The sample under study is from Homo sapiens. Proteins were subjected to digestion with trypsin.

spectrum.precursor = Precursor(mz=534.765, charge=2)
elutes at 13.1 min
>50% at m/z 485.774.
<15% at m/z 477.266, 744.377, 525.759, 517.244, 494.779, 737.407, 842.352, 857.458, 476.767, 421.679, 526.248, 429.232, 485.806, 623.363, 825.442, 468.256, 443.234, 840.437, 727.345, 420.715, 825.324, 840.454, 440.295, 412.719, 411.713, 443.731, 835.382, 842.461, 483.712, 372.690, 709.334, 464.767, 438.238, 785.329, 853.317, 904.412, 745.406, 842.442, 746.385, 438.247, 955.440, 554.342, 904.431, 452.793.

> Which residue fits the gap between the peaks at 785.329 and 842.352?
For a gap of 57.023, the match is glycine (G), with residue mass 57.021.

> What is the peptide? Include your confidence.
LLGRNS[+79.9663]NSK, firm, 98%

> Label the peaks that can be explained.
372.690	y7-H3PO4²⁺
412.719	b8-H3PO4²⁺
421.679	y7²⁺
429.232	y8-H3PO4²⁺
440.295	b4
485.774	precursor-H3PO4²⁺
525.759	precursor-H2O²⁺
526.248	precursor-NH3²⁺
554.342	b5
623.363	b6-H3PO4
737.407	b7-H3PO4
744.377	y7-H3PO4
785.329	y6
825.324	y7-NH3
835.382	b7
842.352	y7
857.458	y8-H3PO4
904.412	b8-H2O
955.440	y8

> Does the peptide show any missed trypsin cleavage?
1 in total, after R4.

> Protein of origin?
Cold shock domain-containing protein E1 (CSDE1, O75534), residues 509 to 517.

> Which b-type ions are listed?
b4, b5 and b7.

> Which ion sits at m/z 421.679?
m/z 421.679 is identified as y7²⁺, representing the last 7 residues (GRNSNSK), charge 2+.